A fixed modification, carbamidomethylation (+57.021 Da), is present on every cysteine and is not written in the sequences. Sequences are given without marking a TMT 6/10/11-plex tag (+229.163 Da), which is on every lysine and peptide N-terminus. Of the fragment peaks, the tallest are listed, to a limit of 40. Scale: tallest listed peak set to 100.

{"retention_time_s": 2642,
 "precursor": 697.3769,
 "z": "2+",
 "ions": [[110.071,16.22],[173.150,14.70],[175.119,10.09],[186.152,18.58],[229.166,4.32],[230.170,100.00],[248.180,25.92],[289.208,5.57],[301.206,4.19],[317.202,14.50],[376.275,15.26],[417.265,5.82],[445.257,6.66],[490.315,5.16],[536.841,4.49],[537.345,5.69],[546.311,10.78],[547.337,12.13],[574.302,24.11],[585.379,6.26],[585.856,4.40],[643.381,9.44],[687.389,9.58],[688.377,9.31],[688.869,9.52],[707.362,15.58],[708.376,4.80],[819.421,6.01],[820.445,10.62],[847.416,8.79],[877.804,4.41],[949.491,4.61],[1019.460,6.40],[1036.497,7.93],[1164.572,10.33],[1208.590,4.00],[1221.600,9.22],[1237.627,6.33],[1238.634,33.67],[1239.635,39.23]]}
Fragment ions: 376.28 (y1), 490.32 (y2), 547.34 (y3), 707.36 (y4), 820.45 (y5), 949.49 (y6), 317.20 (b1), 445.26 (b2), 574.30 (b3), 687.39 (b4), 847.42 (b5), 289.21 (a1), 417.27 (a2), 546.31 (a3), 819.42 (a5), 688.38 (p-H2O^2), 688.87 (p-NH3^2), 230.17 (whole tag)
Sequence: SQELCGNK - 0.99
Modifications: only the fixed ones
Elemental formula: C52[13C]8H102N14[15N]2O19S
Calculated mass: 1392.7437 Da
Precursor error: -3.2 ppm
Share of listed intensity explained: 52%
From protein: Pregnancy zone protein (LOC506828, F1MJK3)
Residues: 894-901
Measured neutral mass: 1392.739 Da
Order not fixed by the main ion series: none

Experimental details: The sample under study is from Bos taurus. Conditions of this sample: strain: Holstein; material: blood plasma. Digestion of the proteins employed trypsin. Note that the instrument was Q Exactive Plus.